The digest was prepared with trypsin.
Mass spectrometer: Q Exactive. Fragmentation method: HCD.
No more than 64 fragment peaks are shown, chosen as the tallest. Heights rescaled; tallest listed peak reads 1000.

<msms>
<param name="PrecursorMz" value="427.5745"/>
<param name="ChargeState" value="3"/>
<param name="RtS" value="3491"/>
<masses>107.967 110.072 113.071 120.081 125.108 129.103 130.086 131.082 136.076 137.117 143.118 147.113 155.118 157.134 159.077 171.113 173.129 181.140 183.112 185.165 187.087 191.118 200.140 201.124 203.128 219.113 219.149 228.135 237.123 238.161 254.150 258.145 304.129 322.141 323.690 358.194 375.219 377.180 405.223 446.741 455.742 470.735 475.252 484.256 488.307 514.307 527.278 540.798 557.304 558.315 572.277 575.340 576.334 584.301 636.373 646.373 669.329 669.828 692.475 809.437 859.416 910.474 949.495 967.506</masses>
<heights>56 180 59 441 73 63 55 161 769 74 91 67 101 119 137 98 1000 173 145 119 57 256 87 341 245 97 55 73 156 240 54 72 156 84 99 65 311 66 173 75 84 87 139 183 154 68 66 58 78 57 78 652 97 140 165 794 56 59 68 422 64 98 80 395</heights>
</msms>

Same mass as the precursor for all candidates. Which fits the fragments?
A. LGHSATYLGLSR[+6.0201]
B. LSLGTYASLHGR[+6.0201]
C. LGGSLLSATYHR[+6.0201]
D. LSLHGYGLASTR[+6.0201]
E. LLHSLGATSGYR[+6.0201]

Pick B, LSLGTYASLHGR[+6.0201]. Matching the b and y ions to the spectrum gives 2 for A, 14 for B, 3 for C, 5 for D and 1 for E.

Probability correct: 99%
Annotated peaks: 110.07 -> imm(H); 131.08 -> internal GT-CO; 136.08 -> imm(Y); 143.12 -> internal LG-CO; 159.08 -> internal GT; 171.11 -> internal LG; 173.13 -> a2; 181.14 -> y1; 183.11 -> b2-H2O; 201.12 -> b2; 238.16 -> y2; 258.15 -> internal SLG; 304.13 -> internal GTY-H2O; 322.14 -> internal GTY; 323.69 -> y6^2+; 358.19 -> y3-NH3; 375.22 -> y3; 405.22 -> y7^2+; 446.74 -> y8-H2O^2+; 455.74 -> y8^2+; 475.25 -> y9-H2O^2+; 484.26 -> y9^2+; 488.31 -> y4; 540.80 -> y10^2+; 558.32 -> y5-NH3; 575.34 -> y5; 646.37 -> y6; 809.44 -> y7; 949.50 -> y9-H2O; 967.51 -> y9